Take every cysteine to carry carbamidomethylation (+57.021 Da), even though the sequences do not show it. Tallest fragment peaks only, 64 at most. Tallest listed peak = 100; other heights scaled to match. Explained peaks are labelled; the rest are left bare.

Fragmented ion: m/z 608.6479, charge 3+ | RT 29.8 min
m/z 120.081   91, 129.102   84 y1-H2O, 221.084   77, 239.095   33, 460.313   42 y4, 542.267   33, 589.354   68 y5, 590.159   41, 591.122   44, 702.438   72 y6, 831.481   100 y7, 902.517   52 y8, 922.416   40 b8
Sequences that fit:
* KTSLESM(ox)EAEIESLLK - fairly confident
Elemental formula: C77H134N18O30S
Calculated monoisotopic mass: 1822.9234 Da
Explained intensity: 59%
Backbone bonds with an ion: 5 of 15
Order taken from the database: K1-E8, S13-K16

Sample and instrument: Experimental condition: material: biological traces on historical clothing; extract: SDS-PAGE single band, trypsin digest. Proteins were subjected to digestion with trypsin. Mass spectrometer: Orbitrap Astral.